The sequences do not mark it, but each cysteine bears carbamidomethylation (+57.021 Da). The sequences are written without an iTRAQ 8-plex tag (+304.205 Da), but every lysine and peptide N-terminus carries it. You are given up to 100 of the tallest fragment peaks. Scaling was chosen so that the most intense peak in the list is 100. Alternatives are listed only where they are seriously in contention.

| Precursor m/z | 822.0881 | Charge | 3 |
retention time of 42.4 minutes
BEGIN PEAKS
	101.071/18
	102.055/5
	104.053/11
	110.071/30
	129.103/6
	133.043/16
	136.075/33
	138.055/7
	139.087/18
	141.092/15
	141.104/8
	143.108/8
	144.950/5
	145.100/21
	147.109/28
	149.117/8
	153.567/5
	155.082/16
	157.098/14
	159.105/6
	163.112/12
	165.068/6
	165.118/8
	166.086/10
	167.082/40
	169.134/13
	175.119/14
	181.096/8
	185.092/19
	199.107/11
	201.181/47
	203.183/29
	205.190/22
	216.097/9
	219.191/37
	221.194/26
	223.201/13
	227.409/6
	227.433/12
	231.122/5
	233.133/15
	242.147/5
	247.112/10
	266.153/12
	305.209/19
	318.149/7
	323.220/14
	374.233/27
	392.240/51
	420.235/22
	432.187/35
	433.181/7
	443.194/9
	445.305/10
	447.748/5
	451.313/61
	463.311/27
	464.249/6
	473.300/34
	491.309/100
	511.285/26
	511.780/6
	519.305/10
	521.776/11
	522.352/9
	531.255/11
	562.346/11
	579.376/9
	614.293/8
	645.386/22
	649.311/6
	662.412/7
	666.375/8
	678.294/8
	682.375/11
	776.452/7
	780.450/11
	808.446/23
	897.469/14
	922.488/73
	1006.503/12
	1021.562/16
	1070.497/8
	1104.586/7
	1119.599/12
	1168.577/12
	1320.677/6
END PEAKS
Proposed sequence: SVPGYNVM[Oxidation]ILDDNM[Oxidation]QK
Probability: 99%
Modified residues: oxidation on M8 and oxidation on M14
Formula: C92[13C]14H174N26[15N]2O34S2
Bonds covered: 10 of 15
Source protein: Acyl-CoA synthetase short-chain family member 3, mitochondrial (ACSS3, A0A452FSI0)
Stretches of unproven order: P3-G4, D11-M14
Interpreted peaks: 491.309 -> b2, 922.488 -> b6, 451.313 -> y1, 392.240 -> b1, 432.187 -> int PGYN, 473.300 -> b2-18, 136.075 -> imm Y, 463.311 -> a2, 808.446 -> b5, 645.386 -> b4, 305.209 -> intact tag, 101.071 -> imm Q, 1021.562 -> b7, 1168.577 -> b8, 1006.503 -> y6-64, 780.450 -> a5, 562.346 -> y2-17, 531.255 -> int PGYNV, 104.053 -> imm M, 579.376 -> y2, 1070.497 -> y6, 662.412 -> y3-64, 1104.586 -> b8-64, 776.452 -> y4-64

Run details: Sample: Capra hircus. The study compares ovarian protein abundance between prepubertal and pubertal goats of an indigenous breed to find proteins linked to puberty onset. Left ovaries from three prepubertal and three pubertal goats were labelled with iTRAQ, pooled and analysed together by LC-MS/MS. Recorded for this sample: strain: Anhui white goat; material: ovary; itraq mix: prepubertal and pubertal ovaries. Digested with trypsin. Note that the instrument was Q Exactive HF.